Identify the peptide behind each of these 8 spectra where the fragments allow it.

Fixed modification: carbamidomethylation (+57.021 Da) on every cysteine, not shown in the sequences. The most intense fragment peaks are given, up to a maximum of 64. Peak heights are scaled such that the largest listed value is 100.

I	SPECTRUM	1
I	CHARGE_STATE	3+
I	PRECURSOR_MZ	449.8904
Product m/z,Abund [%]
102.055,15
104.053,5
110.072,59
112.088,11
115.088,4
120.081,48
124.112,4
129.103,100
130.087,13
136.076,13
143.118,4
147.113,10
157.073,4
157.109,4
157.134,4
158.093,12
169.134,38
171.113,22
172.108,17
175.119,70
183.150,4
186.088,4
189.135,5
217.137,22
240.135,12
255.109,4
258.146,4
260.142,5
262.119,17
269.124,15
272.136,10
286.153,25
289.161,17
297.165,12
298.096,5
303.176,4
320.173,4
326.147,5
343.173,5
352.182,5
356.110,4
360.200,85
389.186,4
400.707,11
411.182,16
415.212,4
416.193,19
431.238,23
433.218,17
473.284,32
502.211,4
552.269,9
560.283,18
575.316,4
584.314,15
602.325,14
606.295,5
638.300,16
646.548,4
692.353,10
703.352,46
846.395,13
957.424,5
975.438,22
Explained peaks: 175.119 -> y1+ +R | 289.161 -> y2+ +N | 360.200 -> y3+ +A | 473.284 -> y4+ +L | 602.325 -> y5+ +E | 846.395 -> y7+ +ED | 975.438 -> y8+ +E | 552.269 -> y9++ +K | 157.109 -> y1-H2O+ | 158.093 -> y1-NH3+ | 272.136 -> y2-NH3+ | 343.173 -> y3-NH3+ | 584.314 -> y5-H2O+ | 957.424 -> y8-H2O+ | 217.137 -> a2+ | 389.186 -> int. MKE | 502.211 -> int. KEED | 102.055 -> imm. E | 104.053 -> imm. M | 112.088 -> imm. R-NH3
Rank 1: LMKEEDELANR - 99%

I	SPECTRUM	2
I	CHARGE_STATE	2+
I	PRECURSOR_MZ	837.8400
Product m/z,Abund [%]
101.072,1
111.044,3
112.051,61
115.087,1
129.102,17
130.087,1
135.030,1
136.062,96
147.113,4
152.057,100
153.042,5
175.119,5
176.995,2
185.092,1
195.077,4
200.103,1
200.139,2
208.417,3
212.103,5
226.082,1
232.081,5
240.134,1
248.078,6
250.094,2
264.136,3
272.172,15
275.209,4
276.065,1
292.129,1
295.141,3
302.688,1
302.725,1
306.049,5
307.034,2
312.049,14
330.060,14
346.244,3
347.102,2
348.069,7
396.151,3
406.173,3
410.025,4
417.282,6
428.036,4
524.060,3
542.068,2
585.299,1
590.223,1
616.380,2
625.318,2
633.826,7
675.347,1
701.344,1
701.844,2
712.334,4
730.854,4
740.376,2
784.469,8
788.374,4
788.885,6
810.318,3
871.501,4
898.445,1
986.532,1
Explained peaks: 147.113 -> y1+ +K | 275.209 -> y2+ +K | 346.244 -> y3+ +A | 417.282 -> y4+ +A | 616.380 -> y6+ +AQ | 784.469 -> y8+ +PA | 871.501 -> y9+ +S | 986.532 -> y10+ +D | 129.102 -> y1-H2O+ | 130.087 -> y1-NH3+ | 585.299 -> y12-H3PO4++ | 633.826 -> y13-H3PO4++ | 101.072 -> imm. Q
Rank 1: [+42.0106]-S[+79.9663]TPNS[+79.9663]DSPAAQAAKK - 55%; [+42.0106]-ST[+79.9663]PNS[+79.9663]DSPAAQAAKK - 35%
These differ only in where the modification sits.

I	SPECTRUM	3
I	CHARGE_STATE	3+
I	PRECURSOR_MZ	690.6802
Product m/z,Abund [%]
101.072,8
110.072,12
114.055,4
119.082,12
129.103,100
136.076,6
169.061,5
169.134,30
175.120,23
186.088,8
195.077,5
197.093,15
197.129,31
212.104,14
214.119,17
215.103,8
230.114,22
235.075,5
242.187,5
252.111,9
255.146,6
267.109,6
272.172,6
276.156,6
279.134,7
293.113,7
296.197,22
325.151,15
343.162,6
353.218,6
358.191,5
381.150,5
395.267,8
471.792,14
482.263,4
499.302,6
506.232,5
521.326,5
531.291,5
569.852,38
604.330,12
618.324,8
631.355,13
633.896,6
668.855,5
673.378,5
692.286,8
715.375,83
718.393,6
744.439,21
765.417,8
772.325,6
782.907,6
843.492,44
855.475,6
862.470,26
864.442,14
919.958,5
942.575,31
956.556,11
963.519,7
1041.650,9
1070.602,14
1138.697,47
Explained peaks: 175.120 -> y1+ +R | 272.172 -> y2+ +P | 531.291 -> y5+ +STA | 618.324 -> y6+ +S | 715.375 -> y7+ +P | 358.191 -> y7++ | 956.556 -> y9+ +IK | 1070.602 -> y10+ +N | 604.330 -> y11++ +H | 668.855 -> y12++ +E | 718.393 -> y13++ +V | 782.907 -> y14++ +E | 864.442 -> y15++ +Y | 114.055 -> b1+ +[+42.0106]-A | 215.103 -> b2+ +T | 343.162 -> b3+ +Q | 506.232 -> b4+ +Y | 255.146 -> y2-NH3+ | 214.119 -> y4-NH3++ | 919.958 -> y16-NH3++ | 197.093 -> b2-H2O+ | 325.151 -> b3-H2O+ | 381.150 -> int. EHN | 101.072 -> imm. Q | 110.072 -> imm. H | 136.076 -> imm. Y
Rank 1: [+42.0106]-ATQYEVEHNIKPSSTAPR - 99%

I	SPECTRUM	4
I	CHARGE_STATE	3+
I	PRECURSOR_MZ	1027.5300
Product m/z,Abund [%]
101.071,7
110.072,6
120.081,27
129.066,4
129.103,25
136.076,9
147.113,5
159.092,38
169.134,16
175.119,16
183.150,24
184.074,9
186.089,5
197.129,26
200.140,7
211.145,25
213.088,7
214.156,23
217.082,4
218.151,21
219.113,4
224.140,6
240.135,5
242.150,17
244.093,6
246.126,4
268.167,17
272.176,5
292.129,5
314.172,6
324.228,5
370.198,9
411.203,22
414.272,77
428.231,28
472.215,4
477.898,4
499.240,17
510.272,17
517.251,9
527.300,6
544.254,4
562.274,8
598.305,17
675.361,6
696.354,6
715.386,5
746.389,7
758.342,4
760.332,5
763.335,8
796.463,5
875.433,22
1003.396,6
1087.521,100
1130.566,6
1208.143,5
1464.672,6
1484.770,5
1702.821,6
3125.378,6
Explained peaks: 175.119 -> y1+ +R | 562.274 -> y4+ +QQM | 675.361 -> y5+ +I | 746.389 -> y6+ +A | 875.433 -> y7+ +E | 1087.521 -> y9+ +PD | 544.254 -> y9++ | 1484.770 -> y13+ | 242.150 -> b2+ +QL | 428.231 -> b3+ +W | 527.300 -> b4+ +V | 224.140 -> b2-H2O+ | 411.203 -> b3-NH3+ | 510.272 -> b4-NH3+ | 696.354 -> b5-NH3+ | 101.071 -> a1+ | 214.156 -> a2+ | 183.150 -> int. IP-CO | 211.145 -> int. IP | 213.088 -> int. PD | 314.172 -> int. LAE | 159.092 -> imm. W
Rank 1: QLWVWLAEAEKELGLNIPDEAIQQMR - 90%

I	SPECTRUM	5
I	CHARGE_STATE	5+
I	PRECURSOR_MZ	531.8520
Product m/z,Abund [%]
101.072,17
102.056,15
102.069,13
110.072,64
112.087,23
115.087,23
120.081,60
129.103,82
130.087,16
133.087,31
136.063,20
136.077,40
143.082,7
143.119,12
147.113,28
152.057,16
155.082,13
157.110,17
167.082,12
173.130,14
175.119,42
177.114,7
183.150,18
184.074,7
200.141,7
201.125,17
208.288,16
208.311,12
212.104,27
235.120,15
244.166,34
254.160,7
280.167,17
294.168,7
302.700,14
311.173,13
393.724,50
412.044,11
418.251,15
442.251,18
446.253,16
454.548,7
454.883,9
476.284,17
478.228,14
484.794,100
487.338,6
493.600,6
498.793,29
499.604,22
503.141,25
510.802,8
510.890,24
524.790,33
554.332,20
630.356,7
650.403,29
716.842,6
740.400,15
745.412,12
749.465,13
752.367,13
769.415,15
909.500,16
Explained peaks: 147.113 -> y1+ +K | 244.166 -> y2+ +P | 554.332 -> y5+ +PNV | 740.400 -> y7+ +DA | 294.168 -> b2+ +RH | 510.890 -> b14+++ | 129.103 -> y1-H2O+ | 130.087 -> y1-NH3+ | 716.842 -> b14-H3PO4++ | 752.367 -> b15-H3PO4++ | 101.072 -> imm. Q | 110.072 -> imm. H | 112.087 -> imm. R-NH3
Rank 1: RHS[+79.9663]SDKGSTHSAQAAATAADAPNVPK - 25%; RHSSDKGSTHS[+79.9663]AQAAATAADAPNVPK - 25%; RHSS[+79.9663]DKGSTHSAQAAATAADAPNVPK - 15%; RHSSDKGS[+79.9663]THSAQAAATAADAPNVPK - 15%; none of these - 20%
These differ only in where the modification sits.

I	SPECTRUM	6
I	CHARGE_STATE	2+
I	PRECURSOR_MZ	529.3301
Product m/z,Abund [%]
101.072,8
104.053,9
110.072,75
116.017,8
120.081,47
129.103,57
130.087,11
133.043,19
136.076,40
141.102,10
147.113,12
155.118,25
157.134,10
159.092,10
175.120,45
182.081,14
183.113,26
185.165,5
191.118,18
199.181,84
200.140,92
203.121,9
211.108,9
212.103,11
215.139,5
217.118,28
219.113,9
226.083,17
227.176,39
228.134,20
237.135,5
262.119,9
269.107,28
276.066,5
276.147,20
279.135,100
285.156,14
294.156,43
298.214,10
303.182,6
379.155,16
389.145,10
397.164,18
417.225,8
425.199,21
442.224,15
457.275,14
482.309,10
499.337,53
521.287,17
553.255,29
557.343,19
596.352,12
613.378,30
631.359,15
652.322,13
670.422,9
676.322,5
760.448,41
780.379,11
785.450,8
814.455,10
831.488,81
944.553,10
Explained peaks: 175.120 -> y1+ +R | 499.337 -> y4+ +PVK | 613.378 -> y5+ +N | 760.448 -> y6+ +F | 831.488 -> y7+ +A | 227.176 -> b2+ +LL | 298.214 -> b3+ +A | 482.309 -> y4-NH3+ | 596.352 -> y5-NH3+ | 814.455 -> y7-NH3+ | 199.181 -> a2+ | 120.081 -> imm. F
Rank 1: LLAFNPVKR - 99%

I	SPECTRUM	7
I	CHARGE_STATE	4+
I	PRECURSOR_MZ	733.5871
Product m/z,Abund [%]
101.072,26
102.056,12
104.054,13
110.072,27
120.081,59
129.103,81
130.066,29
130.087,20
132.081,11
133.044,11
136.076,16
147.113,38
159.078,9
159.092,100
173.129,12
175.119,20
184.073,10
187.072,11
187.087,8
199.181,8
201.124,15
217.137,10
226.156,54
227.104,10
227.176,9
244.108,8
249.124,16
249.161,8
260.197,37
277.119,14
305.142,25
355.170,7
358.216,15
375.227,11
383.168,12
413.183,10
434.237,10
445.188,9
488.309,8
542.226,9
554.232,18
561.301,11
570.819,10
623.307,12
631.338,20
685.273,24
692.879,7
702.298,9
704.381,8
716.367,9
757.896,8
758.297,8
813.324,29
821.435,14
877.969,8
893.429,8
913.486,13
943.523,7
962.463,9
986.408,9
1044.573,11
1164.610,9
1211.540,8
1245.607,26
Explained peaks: 147.113 -> y1+ +K | 260.197 -> y2+ +I | 375.227 -> y3+ +D | 488.309 -> y4+ +I | 704.381 -> y6+ +TD | 962.463 -> y8+ +EE | 1245.607 -> y10+ +PW | 623.307 -> y10++ | 383.168 -> b4+ | 554.232 -> b6+ +GN | 685.273 -> b7+ +M | 813.324 -> b8+ +Q | 129.103 -> y1-H2O+ | 130.087 -> y1-NH3+ | 355.170 -> a4+ | 159.078 -> int. SA | 187.072 -> int. GE | 226.156 -> int. PK | 227.104 -> int. EP | 244.108 -> int. WG | 249.124 -> int. EF-CO | 277.119 -> int. EF | 413.183 -> int. PWE | 542.226 -> int. PWEE | 758.297 -> int. PWEETD | 101.072 -> imm. Q | 102.056 -> imm. E | 104.054 -> imm. M | 110.072 -> imm. H | 120.081 -> imm. F | 159.092 -> imm. W
Rank 1: SSAHGNMQWGEFEPKPWEETDIDIK - 90%

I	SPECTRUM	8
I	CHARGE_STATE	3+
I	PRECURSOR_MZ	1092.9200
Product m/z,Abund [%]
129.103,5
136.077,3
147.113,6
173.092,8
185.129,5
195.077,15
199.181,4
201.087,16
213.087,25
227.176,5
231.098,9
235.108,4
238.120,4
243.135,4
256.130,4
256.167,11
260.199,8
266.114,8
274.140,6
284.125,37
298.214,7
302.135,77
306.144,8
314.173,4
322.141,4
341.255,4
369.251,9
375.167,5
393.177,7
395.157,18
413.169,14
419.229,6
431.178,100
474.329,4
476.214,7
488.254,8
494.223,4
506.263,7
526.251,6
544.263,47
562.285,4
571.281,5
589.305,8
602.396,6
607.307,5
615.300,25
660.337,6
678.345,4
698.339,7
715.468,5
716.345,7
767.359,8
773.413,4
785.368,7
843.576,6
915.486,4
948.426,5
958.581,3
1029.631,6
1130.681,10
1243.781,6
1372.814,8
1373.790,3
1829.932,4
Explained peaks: 147.113 -> y1+ +K | 260.199 -> y2+ +I | 474.329 -> y4+ +TI | 602.396 -> y5+ +Q | 715.468 -> y6+ +I | 843.576 -> y7+ +K | 958.581 -> y8+ +D | 1029.631 -> y9+ +A | 1130.681 -> y10+ +T | 1243.781 -> y11+ +I | 1372.814 -> y12+ +E | 915.486 -> y17++ | 231.098 -> b2+ +[+42.0106]-ST | 302.135 -> b3+ +A | 431.178 -> b4+ +E | 544.263 -> b5+ +L | 615.300 -> b6+ +A | 716.345 -> b7+ +T | 129.103 -> y1-H2O+ | 213.087 -> b2-H2O+ | 284.125 -> b3-H2O+ | 413.169 -> b4-H2O+ | 526.251 -> b5-H2O+ | 698.339 -> b7-H2O+ | 785.368 -> b8-H2O+ | 948.426 -> b9-H2O+ | 274.140 -> a3+ | 173.092 -> int. TA | 185.129 -> int. LA | 199.181 -> int. LI-CO | 201.087 -> int. AE | 227.176 -> int. LI | 235.108 -> int. YA | 243.135 -> int. EL | 256.167 -> int. AAL | 298.214 -> int. ALI | 306.144 -> int. YAA | 314.173 -> int. AEL | 322.141 -> int. SYA | 369.251 -> int. AALI | 393.177 -> int. SYAA | 419.229 -> int. YAAL | 136.077 -> imm. Y
Rank 1: [+42.0106]-STAELATSYAALILADDGVEITADKIQTIIK - 99%

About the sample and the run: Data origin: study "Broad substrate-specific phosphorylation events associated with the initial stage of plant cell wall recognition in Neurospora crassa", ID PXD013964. Organism: Neurospora crassa. The digestion used trypsin. Mass spectrometer used: Q Exactive.